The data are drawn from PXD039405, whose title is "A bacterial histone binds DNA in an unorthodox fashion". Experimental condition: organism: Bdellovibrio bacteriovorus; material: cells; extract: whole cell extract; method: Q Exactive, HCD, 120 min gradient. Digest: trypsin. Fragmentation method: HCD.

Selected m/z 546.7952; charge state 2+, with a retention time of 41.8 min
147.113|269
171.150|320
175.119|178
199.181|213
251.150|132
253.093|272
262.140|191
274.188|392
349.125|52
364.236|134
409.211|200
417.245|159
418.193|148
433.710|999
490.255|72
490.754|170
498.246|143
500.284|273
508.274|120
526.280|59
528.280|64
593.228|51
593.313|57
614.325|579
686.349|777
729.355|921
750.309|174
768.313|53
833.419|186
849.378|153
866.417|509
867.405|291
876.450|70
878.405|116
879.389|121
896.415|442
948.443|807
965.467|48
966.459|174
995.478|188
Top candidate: ILHDNPEVR
Assignment confidence: 0.99
Theoretical neutral mass: 1091.5724 Da | Intensity explained: 48% | Bond coverage: 7 of 8 | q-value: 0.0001 | Protein's organism: Bdellovibrio bacteriovorus | Precursor neutral mass: 1091.576 Da | Residues whose order the peaks leave open: P6-E7
Assignments: y7++ (433.710), y6 (729.355), y5 (614.325), y7 (866.417), y2 (274.188), y4 (500.284), HD internal (253.093), a2 (199.181), y1 (175.119), y7-NH3 (849.378), b3 (364.236), LH internal (251.150), y8++ (490.255), b5 (593.313)